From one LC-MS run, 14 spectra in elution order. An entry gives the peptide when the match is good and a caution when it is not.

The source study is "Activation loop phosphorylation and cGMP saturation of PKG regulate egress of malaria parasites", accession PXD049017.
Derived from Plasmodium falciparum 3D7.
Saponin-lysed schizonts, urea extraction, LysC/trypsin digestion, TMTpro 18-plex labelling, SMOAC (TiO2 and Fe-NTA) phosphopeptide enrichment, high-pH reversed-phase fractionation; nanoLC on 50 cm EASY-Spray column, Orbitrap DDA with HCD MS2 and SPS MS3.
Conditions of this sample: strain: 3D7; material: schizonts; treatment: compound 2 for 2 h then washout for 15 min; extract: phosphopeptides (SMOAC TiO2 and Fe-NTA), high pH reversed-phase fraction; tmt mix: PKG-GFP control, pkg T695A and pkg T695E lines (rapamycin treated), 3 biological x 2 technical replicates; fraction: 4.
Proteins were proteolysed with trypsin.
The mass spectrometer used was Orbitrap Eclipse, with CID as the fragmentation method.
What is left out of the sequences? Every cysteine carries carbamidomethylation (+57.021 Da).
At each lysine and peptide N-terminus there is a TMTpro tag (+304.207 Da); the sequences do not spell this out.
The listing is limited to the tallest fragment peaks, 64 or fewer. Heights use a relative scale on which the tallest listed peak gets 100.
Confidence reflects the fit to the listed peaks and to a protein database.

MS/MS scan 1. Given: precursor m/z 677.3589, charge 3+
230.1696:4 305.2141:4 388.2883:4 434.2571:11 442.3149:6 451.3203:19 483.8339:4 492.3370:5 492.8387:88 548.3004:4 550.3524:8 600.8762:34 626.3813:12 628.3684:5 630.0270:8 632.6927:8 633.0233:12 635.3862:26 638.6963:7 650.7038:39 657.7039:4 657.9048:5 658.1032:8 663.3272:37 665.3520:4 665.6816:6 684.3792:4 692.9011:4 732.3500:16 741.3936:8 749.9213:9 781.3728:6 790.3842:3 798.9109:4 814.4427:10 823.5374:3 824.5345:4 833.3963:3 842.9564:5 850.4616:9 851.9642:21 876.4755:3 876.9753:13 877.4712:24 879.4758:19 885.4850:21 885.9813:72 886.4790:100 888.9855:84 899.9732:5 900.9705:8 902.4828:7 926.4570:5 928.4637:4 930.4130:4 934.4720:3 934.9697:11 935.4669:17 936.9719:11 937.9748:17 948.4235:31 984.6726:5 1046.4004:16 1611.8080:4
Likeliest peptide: ENDS(+79.97)TDTKK
Reliability: 95%
Other contenders: none in contention
Modifications: phosphorylation on S4; Error: -0.1 ppm; Explained intensity: 36%; Protein's organism: Plasmodium falciparum
Assignments: 305.2141 [intact tag]; 434.2571 [b1]; 442.3149 [y2(2+)]; 451.3203 [y1]; 483.8339 [y3-18(2+)]; 492.8387 [y3(2+)]; 548.3004 [b2]; 550.3524 [y4(2+)]; 600.8762 [y5(2+)]; 635.3862 [y6-98(2+)]; 663.3272 [b3]; 684.3792 [y6(2+)]; 692.9011 [y7-98(2+)]; 732.3500 [b4-98]; 741.3936 [b8-98(2+)]; 749.9213 [y8-98(2+)]; 781.3728 [b8-18(2+)]; 790.3842 [b8(2+)]; 798.9109 [y8(2+)]; 833.3963 [b5-98]; 948.4235 [b6-98]; 984.6726 [y3]; 1046.4004 [b6]

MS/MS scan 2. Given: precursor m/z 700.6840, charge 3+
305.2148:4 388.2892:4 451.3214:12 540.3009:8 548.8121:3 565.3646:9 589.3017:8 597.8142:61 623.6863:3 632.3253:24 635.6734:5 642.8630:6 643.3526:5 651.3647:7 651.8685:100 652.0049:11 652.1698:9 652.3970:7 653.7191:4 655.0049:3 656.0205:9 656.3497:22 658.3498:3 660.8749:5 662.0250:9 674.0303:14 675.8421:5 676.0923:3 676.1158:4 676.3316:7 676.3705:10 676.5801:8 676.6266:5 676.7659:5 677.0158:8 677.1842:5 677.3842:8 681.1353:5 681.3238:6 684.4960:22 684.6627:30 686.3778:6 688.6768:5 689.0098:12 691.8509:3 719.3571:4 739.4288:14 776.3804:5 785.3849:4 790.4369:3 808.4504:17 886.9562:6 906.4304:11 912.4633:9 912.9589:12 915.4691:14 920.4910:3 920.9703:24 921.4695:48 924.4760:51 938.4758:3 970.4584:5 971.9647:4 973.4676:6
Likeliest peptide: RINNNYDS(+79.97)SSNK
Reliability: 99%
Other contenders: none in contention
Modifications: phosphorylation on S8; Error: +0.4 ppm; Explained intensity: 25%; Protein's organism: Plasmodium falciparum
Assignments: 305.2148 [intact tag]; 451.3214 [y1]; 540.3009 [b6(2+)]; 565.3646 [y2]; 589.3017 [b7-17(2+)]; 597.8142 [b7(2+)]; 632.3253 [b8-98(2+)]; 652.3970 [y3]; 675.8421 [b9-98(2+)]; 719.3571 [b10-98(2+)]; 739.4288 [y4]; 776.3804 [b11-98(2+)]; 808.4504 [y5-98]; 906.4304 [y5]

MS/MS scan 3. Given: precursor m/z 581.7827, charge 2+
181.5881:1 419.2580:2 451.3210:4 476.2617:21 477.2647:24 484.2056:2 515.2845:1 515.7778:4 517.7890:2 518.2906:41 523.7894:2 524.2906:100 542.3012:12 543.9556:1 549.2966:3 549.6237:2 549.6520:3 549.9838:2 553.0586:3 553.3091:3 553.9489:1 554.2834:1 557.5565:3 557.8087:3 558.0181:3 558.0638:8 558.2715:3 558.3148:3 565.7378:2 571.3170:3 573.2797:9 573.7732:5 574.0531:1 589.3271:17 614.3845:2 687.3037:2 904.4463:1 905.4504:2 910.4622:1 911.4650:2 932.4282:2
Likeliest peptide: NST(+79.97)PFGR
Reliability: 65%
Other contenders: NS(+79.97)TPFGR (confidence 25%)
Protein's organism: Plasmodium falciparum
Assignments (top candidate): 419.2580 [b1]; 476.2617 [y4]; 573.2797 [prec-17(2+)]; 589.3271 [b3-98]; 687.3037 [b3]

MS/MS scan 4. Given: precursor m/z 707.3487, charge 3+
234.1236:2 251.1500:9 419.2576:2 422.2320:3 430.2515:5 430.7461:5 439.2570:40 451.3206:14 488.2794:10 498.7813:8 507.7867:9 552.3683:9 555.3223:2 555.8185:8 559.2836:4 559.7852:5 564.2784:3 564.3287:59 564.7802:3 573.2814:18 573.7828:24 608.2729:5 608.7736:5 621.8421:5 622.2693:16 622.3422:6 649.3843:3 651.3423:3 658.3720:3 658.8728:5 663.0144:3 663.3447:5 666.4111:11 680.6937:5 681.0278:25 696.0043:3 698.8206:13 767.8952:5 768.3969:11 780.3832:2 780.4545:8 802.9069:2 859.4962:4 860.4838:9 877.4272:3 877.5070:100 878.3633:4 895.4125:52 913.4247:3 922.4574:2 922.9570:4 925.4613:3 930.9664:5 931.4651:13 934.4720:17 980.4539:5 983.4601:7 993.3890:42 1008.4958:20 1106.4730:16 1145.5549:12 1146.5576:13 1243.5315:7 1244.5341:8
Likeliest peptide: NS(+79.97)YEDIHPNNTK
Reliability: 99%
Other contenders: none in contention
Modifications: phosphorylation on S2; Error: +0.5 ppm; Explained intensity: 78%; Protein's organism: Plasmodium falciparum
Assignments: 251.1500 [internal-IH]; 419.2576 [b1]; 430.2515 [y5-18(2+)]; 430.7461 [y5-17(2+)]; 439.2570 [y5(2+)]; 451.3206 [y1]; 488.2794 [b2-98]; 498.7813 [y6-18(2+)]; 507.7867 [y6(2+)]; 552.3683 [y2]; 555.3223 [y7-18(2+)]; 555.8185 [y7-17(2+)]; 564.3287 [y7(2+)]; 573.2814 [b7-98(2+)]; 573.7828 [b7-98(2+) iso1]; 621.8421 [y8(2+)]; 622.2693 [b7(2+)]; 622.3422 [y8(2+) iso1]; 649.3843 [y3-17]; 651.3423 [b3-98]; 666.4111 [y3]; 767.8952 [y10(2+)]; 780.3832 [b4-98]; 780.4545 [y4]; 859.4962 [y5-18]; 860.4838 [y5-17]; 877.5070 [y5]; 878.3633 [b4]; 895.4125 [b5-98]; 993.3890 [b5]; 1008.4958 [b6-98]; 1106.4730 [b6]; 1145.5549 [b7-98]; 1146.5576 [b7-98 iso1]; 1243.5315 [b7]; 1244.5341 [b7 iso1]

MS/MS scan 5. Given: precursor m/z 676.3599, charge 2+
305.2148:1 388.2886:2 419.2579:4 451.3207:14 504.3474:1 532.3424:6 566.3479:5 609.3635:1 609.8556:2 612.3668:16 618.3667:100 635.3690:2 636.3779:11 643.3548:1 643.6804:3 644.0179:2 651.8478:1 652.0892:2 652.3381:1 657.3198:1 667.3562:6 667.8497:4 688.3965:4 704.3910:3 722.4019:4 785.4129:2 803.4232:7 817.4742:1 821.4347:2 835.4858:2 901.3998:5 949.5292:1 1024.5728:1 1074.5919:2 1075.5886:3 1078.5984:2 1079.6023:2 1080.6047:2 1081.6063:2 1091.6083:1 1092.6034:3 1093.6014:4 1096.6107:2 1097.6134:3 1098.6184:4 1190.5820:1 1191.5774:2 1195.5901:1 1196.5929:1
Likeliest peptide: GGLSS(+79.97)DK
Reliability: 70%
Other contenders: GGLS(+79.97)SDK (confidence 30%)
Protein's organism: Plasmodium falciparum
Assignments (top candidate): 305.2148 [intact tag]; 419.2579 [b2]; 451.3207 [y1]; 504.3474 [a3]; 532.3424 [b3]; 566.3479 [y2]; 635.3690 [y3-98]; 667.3562 [prec-18(2+)]; 667.8497 [prec-17(2+)]; 688.3965 [b5-98]; 722.4019 [y4-98]; 803.4232 [b6-98]; 835.4858 [y5-98]; 901.3998 [b6]

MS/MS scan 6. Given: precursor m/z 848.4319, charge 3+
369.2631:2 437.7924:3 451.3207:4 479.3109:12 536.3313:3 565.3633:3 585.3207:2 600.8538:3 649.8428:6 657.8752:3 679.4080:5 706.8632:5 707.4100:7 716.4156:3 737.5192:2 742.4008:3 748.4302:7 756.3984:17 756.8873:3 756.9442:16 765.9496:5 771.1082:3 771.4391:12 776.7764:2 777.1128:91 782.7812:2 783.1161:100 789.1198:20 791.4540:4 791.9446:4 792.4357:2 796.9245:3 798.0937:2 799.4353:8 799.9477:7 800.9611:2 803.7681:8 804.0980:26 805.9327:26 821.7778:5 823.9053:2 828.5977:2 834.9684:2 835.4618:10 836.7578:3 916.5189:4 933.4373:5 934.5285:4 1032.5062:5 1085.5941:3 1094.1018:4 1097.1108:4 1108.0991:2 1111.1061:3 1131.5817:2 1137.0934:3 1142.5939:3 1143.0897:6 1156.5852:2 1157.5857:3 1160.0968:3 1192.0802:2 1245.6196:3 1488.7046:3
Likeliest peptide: KHT(+79.97)NENVVSS(+79.97)NNK
Reliability: 95%
Other contenders: none in contention
Modifications: phosphorylation on T3 and phosphorylation on S10; Error: -1.0 ppm; Explained intensity: 31%; Protein's organism: Plasmodium falciparum
Assignments: 369.2631 [b1(2+)]; 437.7924 [b2(2+)]; 451.3207 [y1]; 479.3109 [b3-98(2+)]; 536.3313 [b4-98(2+)]; 565.3633 [y2]; 585.3207 [b4(2+)]; 600.8538 [b5-98(2+)]; 649.8428 [b5(2+)]; 657.8752 [b6-98(2+)]; 679.4080 [y3]; 706.8632 [b6(2+)]; 707.4100 [b7-98(2+)]; 737.5192 [b1]; 748.4302 [y4-98]; 756.3984 [b7(2+)]; 756.9442 [b8-98(2+)]; 796.9245 [b8-18(2+)]; 805.9327 [b8(2+)]; 835.4618 [y5-98]; 933.4373 [y5]; 934.5285 [y6-98]; 1032.5062 [y6]; 1131.5817 [y7]; 1245.6196 [y8]; 1488.7046 [y10]

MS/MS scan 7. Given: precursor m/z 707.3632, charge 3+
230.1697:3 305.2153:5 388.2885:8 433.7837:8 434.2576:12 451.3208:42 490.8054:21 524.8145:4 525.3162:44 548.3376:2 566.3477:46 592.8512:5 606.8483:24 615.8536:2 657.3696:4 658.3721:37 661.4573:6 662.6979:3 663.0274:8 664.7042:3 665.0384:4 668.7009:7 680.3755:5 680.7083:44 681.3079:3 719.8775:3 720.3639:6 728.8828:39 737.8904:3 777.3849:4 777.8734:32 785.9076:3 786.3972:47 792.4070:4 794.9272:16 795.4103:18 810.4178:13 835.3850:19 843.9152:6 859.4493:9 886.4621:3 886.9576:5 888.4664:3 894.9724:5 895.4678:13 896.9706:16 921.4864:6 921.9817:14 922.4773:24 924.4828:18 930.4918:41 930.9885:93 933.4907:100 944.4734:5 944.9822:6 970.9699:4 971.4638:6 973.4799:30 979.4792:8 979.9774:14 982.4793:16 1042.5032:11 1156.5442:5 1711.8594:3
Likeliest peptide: EKNS(+79.97)YEDDK
Reliability: 99%
Other contenders: none in contention
Modifications: phosphorylation on S4; Error: +1.0 ppm; Explained intensity: 42%; Protein's organism: Plasmodium falciparum
Assignments: 305.2153 [intact tag]; 433.7837 [b2(2+)]; 434.2576 [b1]; 451.3208 [y1]; 490.8054 [b3(2+)]; 525.3162 [b4-98(2+)]; 548.3376 [y2-18]; 566.3477 [y2]; 606.8483 [b5-98(2+)]; 720.3639 [b6(2+)]; 728.8828 [b7-98(2+)]; 777.8734 [b7(2+)]; 786.3972 [b8-98(2+)]; 792.4070 [y4-18]; 794.9272 [y8-98(2+)]; 810.4178 [y4]; 835.3850 [b8(2+)]; 843.9152 [y8(2+)]; 973.4799 [y5]; 1042.5032 [y6-98]; 1156.5442 [y7-98]

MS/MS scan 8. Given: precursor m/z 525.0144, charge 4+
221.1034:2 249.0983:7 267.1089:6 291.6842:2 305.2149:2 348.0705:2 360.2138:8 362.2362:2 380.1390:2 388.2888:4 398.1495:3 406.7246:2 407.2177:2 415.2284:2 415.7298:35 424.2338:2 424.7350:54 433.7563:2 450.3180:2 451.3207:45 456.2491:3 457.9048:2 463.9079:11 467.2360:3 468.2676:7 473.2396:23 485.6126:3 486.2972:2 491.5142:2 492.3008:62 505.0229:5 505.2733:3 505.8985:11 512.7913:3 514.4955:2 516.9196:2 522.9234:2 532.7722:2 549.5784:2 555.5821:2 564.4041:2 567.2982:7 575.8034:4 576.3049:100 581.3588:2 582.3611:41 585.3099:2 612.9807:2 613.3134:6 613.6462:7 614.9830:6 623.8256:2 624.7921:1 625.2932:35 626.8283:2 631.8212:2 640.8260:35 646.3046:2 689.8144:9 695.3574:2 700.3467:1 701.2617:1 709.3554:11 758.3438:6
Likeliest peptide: REYIS(+79.97)TDEHMK
Reliability: 98%
Other contenders: none in contention
Modifications: phosphorylation on S5; Error: +1.2 ppm; Explained intensity: 72%; Protein's organism: Plasmodium falciparum
Assignments: 249.0983 [internal-EH-18]; 267.1089 [internal-EH]; 291.6842 [y2(2+)]; 305.2149 [intact tag]; 360.2138 [y3(2+)]; 380.1390 [internal-EHM-18]; 398.1495 [internal-EHM]; 415.7298 [y4-18(2+)]; 424.7350 [y4(2+)]; 433.7563 [b4(2+)]; 451.3207 [y1]; 468.2676 [b5-98(2+)]; 473.2396 [y5-18(2+)]; 505.8985 [b9(3+)]; 532.7722 [y6(2+)]; 549.5784 [b10(3+)]; 576.3049 [b7-98(2+)]; 582.3611 [y2]; 623.8256 [y8-98(2+)]; 625.2932 [b7(2+)]; 640.8260 [b8-98(2+)]; 689.8144 [b8(2+)]; 709.3554 [b9-98(2+)]; 758.3438 [b9(2+)]

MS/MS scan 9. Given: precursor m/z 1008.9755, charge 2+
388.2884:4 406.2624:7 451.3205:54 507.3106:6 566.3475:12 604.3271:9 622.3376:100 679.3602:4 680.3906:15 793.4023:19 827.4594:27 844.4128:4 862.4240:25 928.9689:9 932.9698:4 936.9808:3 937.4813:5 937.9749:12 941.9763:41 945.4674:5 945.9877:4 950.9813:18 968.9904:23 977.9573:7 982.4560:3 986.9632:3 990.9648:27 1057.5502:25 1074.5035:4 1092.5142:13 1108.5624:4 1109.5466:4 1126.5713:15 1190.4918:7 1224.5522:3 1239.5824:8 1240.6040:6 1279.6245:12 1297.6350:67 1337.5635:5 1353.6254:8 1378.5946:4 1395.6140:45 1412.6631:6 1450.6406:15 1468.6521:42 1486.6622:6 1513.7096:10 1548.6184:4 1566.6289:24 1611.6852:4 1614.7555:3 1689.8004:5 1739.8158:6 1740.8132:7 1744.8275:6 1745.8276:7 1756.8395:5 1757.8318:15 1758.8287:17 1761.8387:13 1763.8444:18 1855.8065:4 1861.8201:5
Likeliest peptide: TTDGNS(+79.97)TEFNDK
Reliability: 98%
Other contenders: none in contention
Modifications: phosphorylation on S6; Error: +1.5 ppm; Explained intensity: 64%; Protein's organism: Plasmodium falciparum
Assignments: 406.2624 [b1]; 451.3205 [y1]; 507.3106 [b2]; 566.3475 [y2]; 604.3271 [b3-18]; 622.3376 [b3]; 679.3602 [b4]; 680.3906 [y3]; 793.4023 [b5]; 827.4594 [y4]; 862.4240 [b6-98]; 1057.5502 [y6]; 1092.5142 [b8-98]; 1126.5713 [y7-98]; 1190.4918 [b8]; 1224.5522 [y7]; 1239.5824 [b9-98]; 1240.6040 [y8-98]; 1297.6350 [y9-98]; 1337.5635 [b9]; 1353.6254 [b10-98]; 1378.5946 [y9-17]; 1395.6140 [y9]; 1412.6631 [y10-98]; 1468.6521 [b11-98]; 1513.7096 [y11-98]; 1548.6184 [b11-18]; 1566.6289 [b11]; 1611.6852 [y11]

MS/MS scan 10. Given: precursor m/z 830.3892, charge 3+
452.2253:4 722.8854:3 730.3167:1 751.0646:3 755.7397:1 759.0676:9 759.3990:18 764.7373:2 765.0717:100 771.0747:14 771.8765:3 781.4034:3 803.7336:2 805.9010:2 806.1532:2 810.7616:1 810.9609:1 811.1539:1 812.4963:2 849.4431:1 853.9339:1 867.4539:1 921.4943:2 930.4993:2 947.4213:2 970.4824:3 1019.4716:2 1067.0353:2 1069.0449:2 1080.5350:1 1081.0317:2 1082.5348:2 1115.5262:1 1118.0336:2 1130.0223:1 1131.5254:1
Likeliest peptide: VNS(+79.97)FDRKGS(+79.97)YDYNR
Reliability: 90%
Other contenders: none in contention
Modifications: phosphorylation on S3 and phosphorylation on S9; Error: +0.9 ppm; Explained intensity: 10%; Protein's organism: Plasmodium falciparum
Assignments: 452.2253 [y3]; 722.8854 [y9-98(2+)]; 730.3167 [y5]; 771.8765 [y9(2+)]; 849.4431 [b5-98]; 853.9339 [y11-98(2+)]; 947.4213 [b5]; 970.4824 [b11-98(2+)]; 1019.4716 [b11(2+)]

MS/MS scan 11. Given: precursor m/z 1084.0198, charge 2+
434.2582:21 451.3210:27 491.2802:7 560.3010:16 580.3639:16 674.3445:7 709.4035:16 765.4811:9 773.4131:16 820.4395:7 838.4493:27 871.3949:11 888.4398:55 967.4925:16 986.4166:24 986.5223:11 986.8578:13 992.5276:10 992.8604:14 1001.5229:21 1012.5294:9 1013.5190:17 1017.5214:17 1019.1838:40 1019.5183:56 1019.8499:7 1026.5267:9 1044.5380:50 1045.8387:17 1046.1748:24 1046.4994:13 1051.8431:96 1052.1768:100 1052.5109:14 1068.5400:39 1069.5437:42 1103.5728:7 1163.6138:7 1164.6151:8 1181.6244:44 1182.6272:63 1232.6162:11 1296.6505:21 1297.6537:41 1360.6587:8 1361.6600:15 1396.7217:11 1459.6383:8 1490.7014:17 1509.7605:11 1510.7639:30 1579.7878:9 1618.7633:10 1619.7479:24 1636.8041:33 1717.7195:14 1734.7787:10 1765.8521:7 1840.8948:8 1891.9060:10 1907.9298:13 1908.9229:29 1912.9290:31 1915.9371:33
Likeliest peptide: EGS(+79.97)NVDITEEEEK
Reliability: 99%
Other contenders: none in contention
Modifications: phosphorylation on S3; Error: +1.1 ppm; Explained intensity: 37%; Protein's organism: Plasmodium falciparum
Assignments: 434.2582 [b1]; 451.3210 [y1]; 491.2802 [b2]; 560.3010 [b3-98]; 580.3639 [y2]; 674.3445 [b4-98]; 709.4035 [y3]; 773.4131 [b5-98]; 820.4395 [y4-18]; 838.4493 [y4]; 871.3949 [b5]; 888.4398 [b6-98]; 967.4925 [y5]; 986.4166 [b6]; 1001.5229 [b7-98]; 1068.5400 [y6]; 1069.5437 [y6 iso1]; 1163.6138 [y7-18]; 1164.6151 [y7-18 iso1]; 1181.6244 [y7]; 1182.6272 [y7 iso1]; 1296.6505 [y8]; 1360.6587 [b10-98]; 1509.7605 [y10]

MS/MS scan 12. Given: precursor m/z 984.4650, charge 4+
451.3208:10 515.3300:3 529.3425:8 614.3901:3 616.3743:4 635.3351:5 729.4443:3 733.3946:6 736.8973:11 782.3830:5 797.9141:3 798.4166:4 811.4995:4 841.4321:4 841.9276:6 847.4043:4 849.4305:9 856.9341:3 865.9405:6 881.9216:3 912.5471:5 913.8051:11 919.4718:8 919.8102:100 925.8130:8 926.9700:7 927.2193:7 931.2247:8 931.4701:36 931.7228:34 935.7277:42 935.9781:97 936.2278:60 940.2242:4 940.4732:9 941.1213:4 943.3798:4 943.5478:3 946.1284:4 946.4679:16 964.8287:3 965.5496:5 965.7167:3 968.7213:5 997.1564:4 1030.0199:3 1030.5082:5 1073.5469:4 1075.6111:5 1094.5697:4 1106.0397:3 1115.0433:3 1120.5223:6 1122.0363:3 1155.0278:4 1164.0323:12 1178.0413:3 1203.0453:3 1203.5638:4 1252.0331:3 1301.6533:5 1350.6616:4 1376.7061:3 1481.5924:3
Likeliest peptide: NTDVDKS(+79.97)DESPLS(+79.97)EQNAEIDNHNVLINR
Reliability: 65%
Other contenders: NTDVDKS(+79.97)DES(+79.97)PLSEQNAEIDNHNVLINR (confidence 25%)
Protein's organism: Plasmodium falciparum
Assignments (top candidate): 515.3300 [y4]; 614.3901 [y5]; 635.3351 [b3]; 733.3946 [b8-98(2+)]; 782.3830 [b8(2+)]; 797.9141 [b9-98(2+)]; 798.4166 [b9-98(2+) iso1]; 841.4321 [b10-98(2+)]; 841.9276 [b10-98(2+) iso1]; 849.4305 [b5]; 881.9216 [b10-17(2+)]; 1094.5697 [y9]; 1122.0363 [y19(2+)]; 1178.0413 [y20-17(2+)]

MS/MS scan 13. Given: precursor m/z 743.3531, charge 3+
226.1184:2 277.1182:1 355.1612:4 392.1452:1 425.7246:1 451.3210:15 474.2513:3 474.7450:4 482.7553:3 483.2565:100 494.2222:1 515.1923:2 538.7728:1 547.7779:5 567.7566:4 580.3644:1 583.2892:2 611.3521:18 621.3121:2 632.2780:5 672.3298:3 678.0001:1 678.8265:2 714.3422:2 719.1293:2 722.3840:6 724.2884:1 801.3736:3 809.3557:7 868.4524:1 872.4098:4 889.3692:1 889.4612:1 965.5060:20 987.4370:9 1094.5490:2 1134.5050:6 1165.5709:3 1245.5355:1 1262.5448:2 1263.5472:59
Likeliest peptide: S(+79.97)SIEADFEPQECK
Reliability: 70%
Other contenders: SS(+79.97)IEADFEPQECK (confidence 30%)
Protein's organism: Plasmodium falciparum
Assignments (top candidate): 226.1184 [internal-PQ]; 277.1182 [internal-FE]; 355.1612 [internal-EPQ]; 392.1452 [internal-DFE]; 425.7246 [y4-18(2+)]; 451.3210 [y1]; 474.2513 [y5-18(2+)]; 474.7450 [y5-17(2+)]; 483.2565 [y5(2+)]; 515.1923 [internal-PQEC]; 538.7728 [y6-18(2+)]; 547.7779 [y6(2+)]; 611.3521 [y2]; 621.3121 [y7(2+)]; 672.3298 [b3]; 678.8265 [y8(2+)]; 714.3422 [y9(2+)]; 722.3840 [y3-18]; 801.3736 [b4]; 868.4524 [y4]; 872.4098 [b5]; 889.4612 [b6-98]; 965.5060 [y5]; 987.4370 [b6]; 1094.5490 [y6]; 1134.5050 [b7]; 1165.5709 [b8-98]; 1245.5355 [b8-18]; 1263.5472 [b8]

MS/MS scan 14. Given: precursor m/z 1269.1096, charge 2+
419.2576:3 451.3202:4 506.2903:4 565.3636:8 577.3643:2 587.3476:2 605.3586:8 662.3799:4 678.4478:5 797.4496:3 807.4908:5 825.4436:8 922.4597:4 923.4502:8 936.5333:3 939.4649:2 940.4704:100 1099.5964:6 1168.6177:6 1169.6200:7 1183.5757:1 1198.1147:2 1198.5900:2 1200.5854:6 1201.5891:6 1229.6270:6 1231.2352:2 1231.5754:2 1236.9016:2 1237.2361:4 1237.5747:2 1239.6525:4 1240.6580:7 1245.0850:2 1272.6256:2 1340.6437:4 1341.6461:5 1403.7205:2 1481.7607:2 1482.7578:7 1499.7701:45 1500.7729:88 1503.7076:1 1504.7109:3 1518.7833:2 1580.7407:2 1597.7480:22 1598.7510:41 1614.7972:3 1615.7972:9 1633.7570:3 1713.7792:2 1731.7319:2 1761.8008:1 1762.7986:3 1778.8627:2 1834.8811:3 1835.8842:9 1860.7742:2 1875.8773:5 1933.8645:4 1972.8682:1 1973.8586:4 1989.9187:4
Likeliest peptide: NSVGYDPYAS(+79.97)YEEINK
Reliability: 99%
Other contenders: none in contention
Modifications: phosphorylation on S10; Error: +1.0 ppm; Explained intensity: 64%; Protein's organism: Plasmodium falciparum
Assignments: 419.2576 [b1]; 451.3202 [y1]; 506.2903 [b2]; 565.3636 [y2]; 577.3643 [a3]; 587.3476 [b3-18]; 605.3586 [b3]; 662.3799 [b4]; 678.4478 [y3]; 797.4496 [a5]; 807.4908 [y4]; 825.4436 [b5]; 922.4597 [b6-18]; 923.4502 [b6-17]; 936.5333 [y5]; 940.4704 [b6]; 1099.5964 [y6]; 1168.6177 [y7-98]; 1169.6200 [y7-98 iso1]; 1200.5854 [b8]; 1201.5891 [b8 iso1]; 1239.6525 [y8-98]; 1340.6437 [b10-98]; 1341.6461 [b10-98 iso1]; 1499.7701 [y10-98]; 1503.7076 [b11-98]; 1597.7480 [y10]; 1598.7510 [y10 iso1]; 1614.7972 [y11-98]; 1761.8008 [b13-98]; 1834.8811 [y13-98]; 1972.8682 [b14]